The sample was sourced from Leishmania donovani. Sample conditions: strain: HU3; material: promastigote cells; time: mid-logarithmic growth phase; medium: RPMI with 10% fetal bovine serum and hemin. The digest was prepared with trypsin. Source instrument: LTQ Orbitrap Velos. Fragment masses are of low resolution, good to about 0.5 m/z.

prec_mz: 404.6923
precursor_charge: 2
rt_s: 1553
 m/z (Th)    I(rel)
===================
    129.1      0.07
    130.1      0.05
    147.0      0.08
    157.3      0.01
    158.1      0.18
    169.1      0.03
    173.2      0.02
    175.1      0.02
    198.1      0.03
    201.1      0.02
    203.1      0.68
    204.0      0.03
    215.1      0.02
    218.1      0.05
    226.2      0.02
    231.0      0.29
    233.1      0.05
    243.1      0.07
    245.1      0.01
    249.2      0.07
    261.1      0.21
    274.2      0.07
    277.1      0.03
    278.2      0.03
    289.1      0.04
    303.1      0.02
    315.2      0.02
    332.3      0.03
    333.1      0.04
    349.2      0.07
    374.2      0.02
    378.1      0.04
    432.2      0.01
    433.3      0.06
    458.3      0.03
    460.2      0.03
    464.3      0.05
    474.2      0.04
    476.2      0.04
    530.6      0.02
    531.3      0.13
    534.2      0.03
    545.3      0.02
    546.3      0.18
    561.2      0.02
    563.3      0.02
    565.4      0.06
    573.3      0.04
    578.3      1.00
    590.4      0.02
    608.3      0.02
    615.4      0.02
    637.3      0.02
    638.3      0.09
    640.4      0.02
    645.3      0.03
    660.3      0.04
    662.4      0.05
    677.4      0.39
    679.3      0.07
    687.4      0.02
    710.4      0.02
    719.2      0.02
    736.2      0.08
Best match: MVNDAMK
ID confidence: 99%
Lower-ranked matches: -
Modified residues: none
Formula: C32H57N9O11S2
Monoisotopic mass: 807.3619 Da
Mass error: +10.1 ppm
Explained intensity: 61%
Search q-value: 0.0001
Fragment matches: 147.0 -> y(1) | 203.1 -> a(2) | 231.0 -> b(2) | 261.1 -> y(2)-NH3 | 278.2 -> y(2) | 332.3 -> y(3)-NH3 | 349.2 -> y(3) | 460.2 -> b(4) | 464.3 -> y(4) | 531.3 -> b(5) | 578.3 -> y(5) | 645.3 -> b(6)-NH3 | 660.3 -> y(6)-NH3 | 662.4 -> b(6) | 677.4 -> y(6)